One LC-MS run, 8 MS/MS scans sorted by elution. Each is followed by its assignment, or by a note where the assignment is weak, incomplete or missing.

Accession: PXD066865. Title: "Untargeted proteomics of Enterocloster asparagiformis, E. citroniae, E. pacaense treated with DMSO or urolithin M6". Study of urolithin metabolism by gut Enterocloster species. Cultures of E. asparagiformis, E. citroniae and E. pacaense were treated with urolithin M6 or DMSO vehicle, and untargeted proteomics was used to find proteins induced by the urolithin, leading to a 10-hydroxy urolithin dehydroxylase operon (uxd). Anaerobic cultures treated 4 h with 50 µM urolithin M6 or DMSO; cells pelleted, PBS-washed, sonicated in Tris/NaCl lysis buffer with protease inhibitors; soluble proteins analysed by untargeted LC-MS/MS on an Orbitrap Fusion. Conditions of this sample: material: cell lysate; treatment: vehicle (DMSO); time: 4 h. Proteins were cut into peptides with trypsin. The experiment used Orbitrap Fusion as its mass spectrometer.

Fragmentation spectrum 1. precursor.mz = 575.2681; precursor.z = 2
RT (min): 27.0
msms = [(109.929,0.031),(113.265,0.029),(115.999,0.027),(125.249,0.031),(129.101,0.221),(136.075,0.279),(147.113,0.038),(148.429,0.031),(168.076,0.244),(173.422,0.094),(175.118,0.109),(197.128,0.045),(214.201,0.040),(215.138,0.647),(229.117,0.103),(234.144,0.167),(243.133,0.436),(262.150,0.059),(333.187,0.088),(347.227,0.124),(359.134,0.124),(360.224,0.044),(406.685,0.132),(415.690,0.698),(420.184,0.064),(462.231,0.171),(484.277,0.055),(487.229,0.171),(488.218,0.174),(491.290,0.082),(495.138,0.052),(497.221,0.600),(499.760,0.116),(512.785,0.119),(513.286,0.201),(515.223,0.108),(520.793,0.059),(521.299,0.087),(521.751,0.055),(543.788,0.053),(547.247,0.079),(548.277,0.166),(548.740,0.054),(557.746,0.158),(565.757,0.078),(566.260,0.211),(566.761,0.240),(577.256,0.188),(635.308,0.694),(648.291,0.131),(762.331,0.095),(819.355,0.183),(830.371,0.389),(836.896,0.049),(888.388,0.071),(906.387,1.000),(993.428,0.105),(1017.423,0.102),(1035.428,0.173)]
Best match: IESGNADEASR with an M+1 precursor
Assignment confidence: very likely
Explained peaks:
* 175.118 = y1
* 215.138 = a2
* 243.133 = b2
* 262.150 = y2
* 333.187 = y3
* 462.231 = y4
* 565.757 = parent-H2O++
* 566.260 = parent-H2O++ 13C
* 566.761 = parent-H2O++ 13C2
* 577.256 = y5
* 648.291 = y6
* 762.331 = y7
* 819.355 = y8
* 906.387 = y9
* 1017.423 = y10-H2O
* 1035.428 = y10

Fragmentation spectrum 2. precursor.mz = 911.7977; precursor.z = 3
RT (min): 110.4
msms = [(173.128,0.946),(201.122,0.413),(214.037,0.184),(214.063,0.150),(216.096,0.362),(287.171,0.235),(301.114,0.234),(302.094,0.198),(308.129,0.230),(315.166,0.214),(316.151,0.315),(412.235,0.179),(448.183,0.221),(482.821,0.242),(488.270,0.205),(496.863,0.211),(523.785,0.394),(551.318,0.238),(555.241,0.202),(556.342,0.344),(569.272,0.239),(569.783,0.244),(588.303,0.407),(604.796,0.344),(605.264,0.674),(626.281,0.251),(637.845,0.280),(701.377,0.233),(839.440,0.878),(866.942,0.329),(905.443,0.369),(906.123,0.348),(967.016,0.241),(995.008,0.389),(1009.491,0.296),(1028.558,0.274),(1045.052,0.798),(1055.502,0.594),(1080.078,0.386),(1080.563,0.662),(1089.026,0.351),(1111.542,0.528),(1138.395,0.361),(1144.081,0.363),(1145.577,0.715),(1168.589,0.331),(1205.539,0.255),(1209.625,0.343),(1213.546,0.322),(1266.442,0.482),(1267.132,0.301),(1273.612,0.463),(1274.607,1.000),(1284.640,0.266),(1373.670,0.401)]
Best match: SGAVKIEDAEHALKDLPYEDLGYAK with an M+1 precursor
Assignment confidence: very likely
Explained peaks:
* 201.122 = y2-NH3
* 216.096 = b3
* 287.171 = a4
* 315.166 = b4
* 551.318 = y5
* 556.342 = b6
* 569.272 = b11++
* 604.796 = b12++
* 839.440 = b16++
* 866.942 = y15++
* 905.443 = parent-H2O+++
* 1055.502 = y9
* 1089.026 = y19++
* 1145.577 = y20++
* 1168.589 = y10
* 1209.625 = y21++
* 1284.640 = b24-H2O++

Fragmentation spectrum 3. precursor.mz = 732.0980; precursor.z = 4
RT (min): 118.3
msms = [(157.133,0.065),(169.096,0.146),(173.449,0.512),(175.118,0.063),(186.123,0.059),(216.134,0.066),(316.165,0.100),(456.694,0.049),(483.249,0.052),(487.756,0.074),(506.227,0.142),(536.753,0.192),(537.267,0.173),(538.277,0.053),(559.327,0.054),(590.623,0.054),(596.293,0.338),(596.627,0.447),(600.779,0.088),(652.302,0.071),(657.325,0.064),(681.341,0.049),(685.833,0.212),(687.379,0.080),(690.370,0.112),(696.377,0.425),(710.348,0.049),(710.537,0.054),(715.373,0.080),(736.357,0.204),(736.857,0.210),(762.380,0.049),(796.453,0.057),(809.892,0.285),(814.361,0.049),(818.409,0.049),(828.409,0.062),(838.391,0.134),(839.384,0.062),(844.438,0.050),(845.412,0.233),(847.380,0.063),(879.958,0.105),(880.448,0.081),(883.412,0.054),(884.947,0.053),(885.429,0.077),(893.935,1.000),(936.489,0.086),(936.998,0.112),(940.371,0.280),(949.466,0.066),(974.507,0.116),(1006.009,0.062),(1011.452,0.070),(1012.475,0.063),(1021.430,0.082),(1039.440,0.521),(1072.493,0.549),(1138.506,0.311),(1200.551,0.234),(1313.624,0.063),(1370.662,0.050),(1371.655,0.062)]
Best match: VKDTN[+0.9840]GC[+58.0055]YVVPAFTGLGAPHWDQYAR with an M+1 precursor
Assignment confidence: very likely
Explained peaks:
* 169.096 = internal PA
* 175.118 = y1
* 316.165 = internal PAF
* 536.753 = y8++
* 596.293 = y16+++
* 596.627 = y16+++ 13C
* 600.779 = y10++
* 652.302 = y5
* 657.325 = y11++
* 685.833 = y12++
* 736.357 = y13++
* 736.857 = y13++ 13C
* 809.892 = y14++
* 838.391 = y6
* 839.384 = b23+++
* 845.412 = y15++
* 885.429 = y16-NH3++
* 893.935 = y16++
* 940.371 = b8
* 1021.430 = b9-H2O
* 1039.440 = b9
* 1072.493 = y8
* 1138.506 = b10
* 1200.551 = y10
* 1313.624 = y11
* 1370.662 = y12
* 1371.655 = y12 13C

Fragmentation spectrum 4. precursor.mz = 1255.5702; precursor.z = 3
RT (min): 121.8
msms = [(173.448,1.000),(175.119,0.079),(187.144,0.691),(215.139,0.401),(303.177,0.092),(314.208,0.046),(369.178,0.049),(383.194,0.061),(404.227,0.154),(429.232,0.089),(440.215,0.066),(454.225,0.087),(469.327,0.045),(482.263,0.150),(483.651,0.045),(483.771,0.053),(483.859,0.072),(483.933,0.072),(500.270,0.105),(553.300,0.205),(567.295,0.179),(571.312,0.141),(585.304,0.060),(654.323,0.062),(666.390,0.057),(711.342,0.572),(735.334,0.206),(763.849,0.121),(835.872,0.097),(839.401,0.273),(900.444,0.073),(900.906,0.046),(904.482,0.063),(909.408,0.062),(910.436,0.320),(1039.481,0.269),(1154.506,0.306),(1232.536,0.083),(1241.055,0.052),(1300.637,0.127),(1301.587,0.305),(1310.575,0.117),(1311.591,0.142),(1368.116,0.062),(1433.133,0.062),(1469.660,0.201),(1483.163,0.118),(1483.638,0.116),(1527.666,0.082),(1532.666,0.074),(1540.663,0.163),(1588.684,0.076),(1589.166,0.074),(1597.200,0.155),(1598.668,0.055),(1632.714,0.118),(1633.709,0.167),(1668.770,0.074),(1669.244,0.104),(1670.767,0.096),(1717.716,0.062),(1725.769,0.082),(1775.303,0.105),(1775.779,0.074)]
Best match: TIVDAALDTEDRPDGFETFGSGPAFDEAQGSYTQR with an M+1 precursor
Assignment confidence: near certain
Explained peaks:
* 175.119 = y1
* 187.144 = a2
* 215.139 = b2
* 303.177 = y2
* 314.208 = b3
* 404.227 = y3
* 429.232 = b4
* 482.263 = b5-H2O
* 500.270 = b5
* 553.300 = b6-H2O
* 567.295 = y4
* 571.312 = b6
* 654.323 = y5
* 666.390 = b7-H2O
* 711.342 = y6
* 735.334 = y13++
* 763.849 = y14++
* 835.872 = y16++
* 839.401 = y7
* 900.906 = y17-NH3++
* 909.408 = y17++
* 910.436 = y8
* 1039.481 = y9
* 1154.506 = y10
* 1232.536 = y23++
* 1300.637 = b12
* 1301.587 = y11
* 1310.575 = y24++
* 1368.116 = y25++
* 1469.660 = y13
* 1483.163 = y27++
* 1540.663 = y28++
* 1588.684 = y29-NH3++
* 1597.200 = y29++
* 1632.714 = y30++
* 1670.767 = y16
* 1725.769 = y32++
* 1775.303 = y33++

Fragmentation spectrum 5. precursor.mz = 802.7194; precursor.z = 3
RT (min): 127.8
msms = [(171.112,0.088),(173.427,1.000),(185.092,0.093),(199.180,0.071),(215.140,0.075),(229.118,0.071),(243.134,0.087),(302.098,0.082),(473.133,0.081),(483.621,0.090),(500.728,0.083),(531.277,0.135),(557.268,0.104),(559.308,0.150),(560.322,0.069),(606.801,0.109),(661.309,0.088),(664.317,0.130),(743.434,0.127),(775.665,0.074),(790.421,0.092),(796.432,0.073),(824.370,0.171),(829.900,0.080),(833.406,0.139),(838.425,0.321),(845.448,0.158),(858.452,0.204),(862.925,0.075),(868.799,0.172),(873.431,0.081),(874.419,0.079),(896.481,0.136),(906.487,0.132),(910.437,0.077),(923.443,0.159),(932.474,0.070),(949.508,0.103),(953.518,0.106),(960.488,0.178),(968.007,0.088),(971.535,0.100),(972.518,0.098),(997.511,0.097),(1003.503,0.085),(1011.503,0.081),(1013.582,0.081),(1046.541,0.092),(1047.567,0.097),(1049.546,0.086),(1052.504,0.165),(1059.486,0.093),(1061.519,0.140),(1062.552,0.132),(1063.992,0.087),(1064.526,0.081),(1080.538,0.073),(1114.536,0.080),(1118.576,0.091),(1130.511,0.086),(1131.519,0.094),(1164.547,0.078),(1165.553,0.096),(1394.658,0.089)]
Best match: ADDPSPFPALTQIEVYGYEHR with an M+1 precursor
Assignment confidence: very likely
Explained peaks:
* 302.098 = b3
* 661.309 = y5
* 824.370 = y6
* 829.900 = y14-NH3++
* 838.425 = y14++
* 923.443 = y7
* 960.488 = y16++
* 1165.553 = y9
* 1394.658 = y11

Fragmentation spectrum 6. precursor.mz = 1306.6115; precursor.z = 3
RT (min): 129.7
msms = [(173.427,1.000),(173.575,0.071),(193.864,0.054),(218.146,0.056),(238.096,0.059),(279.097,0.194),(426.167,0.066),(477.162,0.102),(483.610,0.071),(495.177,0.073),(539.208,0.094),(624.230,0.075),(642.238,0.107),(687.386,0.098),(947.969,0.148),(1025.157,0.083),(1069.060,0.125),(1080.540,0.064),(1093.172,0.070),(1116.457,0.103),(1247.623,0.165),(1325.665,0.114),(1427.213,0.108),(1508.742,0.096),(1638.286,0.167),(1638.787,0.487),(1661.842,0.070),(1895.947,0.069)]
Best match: YDFSEPYYDSGVGMAVLQGSDITSYDQLKGQNVAAK with an M+1 precursor
Assignment confidence: toss-up
Explained peaks:
* 218.146 = y2
* 279.097 = b2
* 426.167 = b3
* 495.177 = b4-H2O
* 539.208 = internal PYYD
* 624.230 = b5-H2O
* 642.238 = b5
* 687.386 = y7
* 947.969 = y18++
* 1247.623 = y24++
* 1325.665 = y26++
* 1638.286 = y31++
* 1638.787 = y31++ 13C

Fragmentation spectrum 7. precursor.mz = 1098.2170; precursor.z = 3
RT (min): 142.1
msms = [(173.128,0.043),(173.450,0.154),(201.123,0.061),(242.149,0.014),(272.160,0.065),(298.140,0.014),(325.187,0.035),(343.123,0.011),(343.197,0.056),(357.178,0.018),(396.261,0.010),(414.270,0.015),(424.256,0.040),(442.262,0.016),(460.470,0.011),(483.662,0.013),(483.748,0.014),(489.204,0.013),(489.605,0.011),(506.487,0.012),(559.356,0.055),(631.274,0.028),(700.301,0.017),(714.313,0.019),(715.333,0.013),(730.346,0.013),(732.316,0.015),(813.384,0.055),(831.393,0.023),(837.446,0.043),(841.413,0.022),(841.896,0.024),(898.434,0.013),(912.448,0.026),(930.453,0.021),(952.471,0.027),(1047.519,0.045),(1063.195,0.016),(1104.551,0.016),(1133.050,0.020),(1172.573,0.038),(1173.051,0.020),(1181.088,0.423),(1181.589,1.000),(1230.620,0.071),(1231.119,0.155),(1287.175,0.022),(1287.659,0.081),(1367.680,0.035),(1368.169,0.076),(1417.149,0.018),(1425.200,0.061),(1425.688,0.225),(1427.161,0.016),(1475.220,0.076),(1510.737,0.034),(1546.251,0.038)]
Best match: TVAAVDC[+58.0055]LVPGIGEIIGGSQ[+0.9840]REDDYDTLVAR with an M+1 precursor
Assignment confidence: very likely
Explained peaks:
* 173.128 = a2
* 201.123 = b2
* 242.149 = internal VAA
* 272.160 = b3
* 325.187 = b4-H2O
* 343.197 = b4
* 357.178 = internal AAVD
* 414.270 = a5
* 424.256 = b5-H2O
* 442.262 = b5
* 489.204 = internal VDC[+58.0055]L
* 559.356 = y5
* 700.301 = b7-H2O
* 813.384 = y14++
* 831.393 = b8
* 837.446 = y7
* 841.896 = y15++
* 898.434 = y16++
* 912.448 = b9-H2O
* 930.453 = b9
* 952.471 = y8
* 1104.551 = y20++
* 1133.050 = y21++
* 1172.573 = y22-H2O++
* 1173.051 = y22-NH3++
* 1181.589 = y22++
* 1231.119 = y23++
* 1287.659 = y24++
* 1368.169 = y25++
* 1417.149 = y26-NH3++
* 1425.688 = y26++
* 1475.220 = y27++
* 1510.737 = y28++
* 1546.251 = y29++

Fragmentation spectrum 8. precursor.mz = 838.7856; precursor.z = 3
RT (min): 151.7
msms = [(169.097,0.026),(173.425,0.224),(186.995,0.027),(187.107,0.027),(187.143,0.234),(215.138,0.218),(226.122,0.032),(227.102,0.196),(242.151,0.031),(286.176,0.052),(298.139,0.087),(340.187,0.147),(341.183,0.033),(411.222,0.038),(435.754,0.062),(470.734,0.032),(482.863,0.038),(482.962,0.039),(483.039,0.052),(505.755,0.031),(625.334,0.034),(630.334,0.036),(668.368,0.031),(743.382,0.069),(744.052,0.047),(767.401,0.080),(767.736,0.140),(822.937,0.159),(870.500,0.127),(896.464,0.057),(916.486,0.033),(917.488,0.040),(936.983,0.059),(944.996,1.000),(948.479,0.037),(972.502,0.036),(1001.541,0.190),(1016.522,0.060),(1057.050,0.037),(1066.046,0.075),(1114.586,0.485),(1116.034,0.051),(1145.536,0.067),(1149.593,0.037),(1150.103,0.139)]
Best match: TIAPELPFPLQFIELTENRER with an M+1 precursor
Assignment confidence: very likely
Explained peaks:
* 169.097 = internal AP
* 187.143 = a2
* 215.138 = b2
* 227.102 = internal PE
* 242.151 = internal LQ
* 286.176 = b3
* 298.139 = internal APE
* 340.187 = internal PEL
* 411.222 = internal IAPE
* 822.937 = y13++
* 896.464 = y14++
* 944.996 = y15++
* 1001.541 = y16++
* 1057.050 = y17-H2O++
* 1114.586 = y18++
* 1150.103 = y19++